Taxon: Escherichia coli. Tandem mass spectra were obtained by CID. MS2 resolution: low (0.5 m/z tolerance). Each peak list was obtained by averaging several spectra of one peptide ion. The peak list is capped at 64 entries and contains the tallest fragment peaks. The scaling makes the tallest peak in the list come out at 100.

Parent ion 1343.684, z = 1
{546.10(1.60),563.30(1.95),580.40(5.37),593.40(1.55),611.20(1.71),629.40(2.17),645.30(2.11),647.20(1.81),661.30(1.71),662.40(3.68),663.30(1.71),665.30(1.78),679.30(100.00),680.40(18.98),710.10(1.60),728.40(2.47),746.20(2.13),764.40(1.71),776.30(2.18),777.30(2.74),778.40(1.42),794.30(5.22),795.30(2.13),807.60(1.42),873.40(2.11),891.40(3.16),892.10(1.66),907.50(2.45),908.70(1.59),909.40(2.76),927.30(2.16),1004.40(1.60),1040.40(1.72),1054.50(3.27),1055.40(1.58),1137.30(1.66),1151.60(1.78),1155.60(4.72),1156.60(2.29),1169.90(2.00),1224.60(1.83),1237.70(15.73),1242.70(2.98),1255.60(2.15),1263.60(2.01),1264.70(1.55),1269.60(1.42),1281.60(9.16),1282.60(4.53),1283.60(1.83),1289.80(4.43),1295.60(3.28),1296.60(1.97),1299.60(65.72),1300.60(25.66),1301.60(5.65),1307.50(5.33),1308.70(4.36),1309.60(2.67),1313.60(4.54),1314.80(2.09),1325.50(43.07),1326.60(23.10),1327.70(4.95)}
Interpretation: TSTFLDVYIER (99%)
Formula: C61H94N14O20
Share of listed intensity explained: 36%
Bond coverage: 1 of 10
From protein: Formate acetyltransferase 1 (pflB, P09373)
Species: Escherichia coli
Order not fixed by the main ion series: T1-D6, V7-R11
Peak labels:
{546.10(1.60) [none],563.30(1.95) [none],580.40(5.37) [none],593.40(1.55) [none],611.20(1.71) [none],629.40(2.17) [none],645.30(2.11) [none],647.20(1.81) [none],661.30(1.71) [none],662.40(3.68) [none],663.30(1.71) [none],665.30(1.78) [none],679.30(100.00) [y5],680.40(18.98) [y5 iso1],710.10(1.60) [none],728.40(2.47) [none],746.20(2.13) [none],764.40(1.71) [none],776.30(2.18) [none],777.30(2.74) [none],778.40(1.42) [none],794.30(5.22) [none],795.30(2.13) [none],807.60(1.42) [none],873.40(2.11) [none],891.40(3.16) [none],892.10(1.66) [none],907.50(2.45) [none],908.70(1.59) [none],909.40(2.76) [none],927.30(2.16) [none],1004.40(1.60) [none],1040.40(1.72) [none],1054.50(3.27) [none],1055.40(1.58) [none],1137.30(1.66) [none],1151.60(1.78) [none],1155.60(4.72) [none],1156.60(2.29) [none],1169.90(2.00) [none],1224.60(1.83) [none],1237.70(15.73) [none],1242.70(2.98) [none],1255.60(2.15) [none],1263.60(2.01) [none],1264.70(1.55) [none],1269.60(1.42) [none],1281.60(9.16) [none],1282.60(4.53) [none],1283.60(1.83) [none],1289.80(4.43) [none],1295.60(3.28) [none],1296.60(1.97) [none],1299.60(65.72) [none],1300.60(25.66) [none],1301.60(5.65) [none],1307.50(5.33) [none],1308.70(4.36) [none],1309.60(2.67) [none],1313.60(4.54) [none],1314.80(2.09) [none],1325.50(43.07) [p-H2O],1326.60(23.10) [none],1327.70(4.95) [none]}